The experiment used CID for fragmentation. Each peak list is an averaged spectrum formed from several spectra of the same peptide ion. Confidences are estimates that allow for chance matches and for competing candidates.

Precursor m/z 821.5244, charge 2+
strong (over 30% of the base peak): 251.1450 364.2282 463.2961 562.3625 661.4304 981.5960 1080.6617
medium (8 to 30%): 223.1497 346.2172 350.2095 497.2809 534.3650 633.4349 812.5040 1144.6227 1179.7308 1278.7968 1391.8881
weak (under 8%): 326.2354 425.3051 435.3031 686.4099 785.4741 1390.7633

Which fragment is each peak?
686.4099 [y6] | 785.4741 [y7 +V] | 981.5960 [y9 +PV] | 1080.6617 [y10 +V] | 1179.7308 [y11 +V] | 1278.7968 [y12 +V] | 1391.8881 [y13 +L] | 251.1450 [b2 +HL] | 364.2282 [b3 +L] | 463.2961 [b4 +V] | 562.3625 [b5 +V] | 661.4304 [b6 +V] | 346.2172 [b3-H2O] | 223.1497 [a2] | 435.3031 [a4] | 534.3650 [a5] | 633.4349 [a6] | 812.5040 [precursor-H2O++] | 326.2354 [int. LLV] | 425.3051 [int. LLVV]

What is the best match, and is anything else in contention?
HLLVVVPVVGILLDR (confidence 99%)

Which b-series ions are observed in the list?
b2, b3, b4, b5 and b6.

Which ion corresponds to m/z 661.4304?
The ion at m/z 661.4304 is b6, corresponding to the first 6 residues (HLLVVV), charge 1+.

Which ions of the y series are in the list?
y6, y7, y9, y10, y11, y12 and y13.